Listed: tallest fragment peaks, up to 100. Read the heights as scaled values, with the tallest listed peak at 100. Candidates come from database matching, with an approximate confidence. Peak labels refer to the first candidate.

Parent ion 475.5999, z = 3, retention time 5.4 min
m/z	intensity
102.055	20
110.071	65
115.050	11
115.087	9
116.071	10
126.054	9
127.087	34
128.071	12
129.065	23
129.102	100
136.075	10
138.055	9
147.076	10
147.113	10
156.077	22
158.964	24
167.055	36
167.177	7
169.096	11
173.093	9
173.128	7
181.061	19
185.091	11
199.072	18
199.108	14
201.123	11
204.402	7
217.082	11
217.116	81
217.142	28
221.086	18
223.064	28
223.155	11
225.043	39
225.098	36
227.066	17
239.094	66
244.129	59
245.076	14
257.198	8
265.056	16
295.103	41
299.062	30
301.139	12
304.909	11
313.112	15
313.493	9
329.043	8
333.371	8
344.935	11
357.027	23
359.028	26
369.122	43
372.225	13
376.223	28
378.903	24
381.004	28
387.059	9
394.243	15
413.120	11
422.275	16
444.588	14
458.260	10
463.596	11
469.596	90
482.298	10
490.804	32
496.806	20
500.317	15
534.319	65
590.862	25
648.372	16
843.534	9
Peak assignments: 147.076: y2 +AG | 244.129: y3 +P | 372.225: y4 +K | 500.317: y5 +K | 843.534: y8 +SKK | 422.275: y8(2+) | 490.804: y9(2+) +H | 534.319: y10(2+) +S | 590.862: y11(2+) +L | 394.243: y11(3+) | 648.372: y12(2+) +D | 245.076: b2 +ED | 129.065: y2-H2O | 482.298: y9-NH3(2+) | 227.066: b2-H2O | 102.055: a1 | 217.082: a2 | 469.596: precursor-H2O(3+) | 110.071: imm H
Shortlist:
1. EDLSHSKKKKPAG [0.99]
PTMs: none | Chemical formula: C61H105N19O20 | Monoisotopic mass: 1423.7783 Da | Intensity explained: 32% | Bond coverage: 9 of 12 | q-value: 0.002 | Source protein: Uncharacterized protein (HERILL_LOCUS4622, A0A7R8UIK5) | Measured neutral mass: 1423.778 Da | Stretches of unproven order: S6-K8, A12-G13

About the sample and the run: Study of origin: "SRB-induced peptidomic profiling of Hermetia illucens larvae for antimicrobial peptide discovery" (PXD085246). The biological material was derived from Hermetia illucens. Recorded for this sample: material: whole larvae; time: fifth-instar larvae, 24 h after challenge; treatment: untreated control; extract: 8 M urea lysate, ultrafiltration filtrate (peptides). The peptides went into the measurement without being digested by a protease. For these measurements the instrument was Q Exactive HF-X and fragmentation was done by HCD.